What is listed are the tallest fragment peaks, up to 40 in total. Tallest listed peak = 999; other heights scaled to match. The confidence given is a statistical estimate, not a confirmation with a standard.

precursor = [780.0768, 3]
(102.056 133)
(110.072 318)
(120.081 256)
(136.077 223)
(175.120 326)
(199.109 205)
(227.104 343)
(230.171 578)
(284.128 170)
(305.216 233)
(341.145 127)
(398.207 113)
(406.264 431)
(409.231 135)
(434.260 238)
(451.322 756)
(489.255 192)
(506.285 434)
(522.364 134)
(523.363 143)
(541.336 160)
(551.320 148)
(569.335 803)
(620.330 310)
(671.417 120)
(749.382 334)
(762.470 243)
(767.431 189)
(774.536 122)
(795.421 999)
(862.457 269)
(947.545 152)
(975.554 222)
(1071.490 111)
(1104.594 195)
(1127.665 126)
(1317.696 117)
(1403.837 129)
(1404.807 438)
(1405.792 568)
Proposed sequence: [TMTpro]-TYPEPEGGVELLENPPHR
Estimated probability: 99%
Elemental formula: C98[13C]7H161N25[15N]2O33
Bonds covered: 12 of 17
Organism: Mus musculus
Neutral mass: 2337.209 Da
Residues whose order the peaks leave open: P3-E4, P5-E6, G7-V9, P16-H17
Peak identities: 175.12: y1, 409.23: y3, 506.29: y4, 620.33: y5, 749.38: y6, 862.46: y7, 975.55: y8, 1104.59: y9, 1317.70: y12, 406.26: b1, 569.34: b2, 795.42: b4, 489.26: y4-NH3, 551.32: b2-H2O, 541.34: a2, 767.43: a4, 199.11: internal PE-CO, 227.10: internal PE, 284.13: internal PEG, 341.15: internal ENP, 102.06: imm(E), 110.07: imm(H), 136.08: imm(Y), 305.22: tag ion

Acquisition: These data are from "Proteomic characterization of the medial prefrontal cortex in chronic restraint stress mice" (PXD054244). The sample under study is from Mus musculus. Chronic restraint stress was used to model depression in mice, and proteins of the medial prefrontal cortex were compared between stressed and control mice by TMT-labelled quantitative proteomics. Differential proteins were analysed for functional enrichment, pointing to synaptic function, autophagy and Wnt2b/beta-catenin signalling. Peptides were generated by digestion with trypsin. Measured on Orbitrap Fusion Lumos.